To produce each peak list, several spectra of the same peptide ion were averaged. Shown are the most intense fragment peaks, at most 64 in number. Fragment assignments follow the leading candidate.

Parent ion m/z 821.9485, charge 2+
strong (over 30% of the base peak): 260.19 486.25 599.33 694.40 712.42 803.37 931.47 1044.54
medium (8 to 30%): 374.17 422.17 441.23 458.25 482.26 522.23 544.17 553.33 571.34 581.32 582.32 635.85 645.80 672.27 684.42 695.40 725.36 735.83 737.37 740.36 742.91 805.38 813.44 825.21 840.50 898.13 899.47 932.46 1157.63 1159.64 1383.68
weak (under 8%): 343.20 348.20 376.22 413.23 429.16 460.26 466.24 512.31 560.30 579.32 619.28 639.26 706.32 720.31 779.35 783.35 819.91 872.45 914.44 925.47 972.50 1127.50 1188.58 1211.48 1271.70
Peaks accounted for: {"y2 +LK": 260.19, "y5 +EDD": 619.28, "y6 +S": 706.32, "y7 +P": 803.37, "y8 +K": 931.47, "y8 2+": 466.24, "y9 +L": 1044.54, "y10 +L": 1157.63, "y10 2+": 579.32, "y11 2+ +L": 635.85, "y13 2+ +VD": 742.91, "b5": 486.25, "b6 +L": 599.33, "b7 +L": 712.42, "b8 +K": 840.50, "b13": 1383.68, "y8-NH3": 914.44, "b6-H2O": 581.32, "b7-H2O": 694.40, "b14-NH3 2+": 740.36, "a5": 458.25, "a6": 571.34, "a7": 684.42, "precursor-NH3 2+": 813.44, "int(PSED)": 429.16, "b6-H2O isotope": 582.32, "b7-H2O isotope": 695.40, "y8 isotope": 932.46}
Best match: ASVDLLLKPSEDDLK
Reliability: near certain
Other contenders: none
Formula: C72H123N17O26
Monoisotopic mass: 1641.8825 Da
Bond coverage: 9 of 14
Residues the ladder does not order: A1-S2, V3-D4, E11-D13, L14-K15

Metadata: The sample was prepared from Zea mays. Ions fragmented via CID.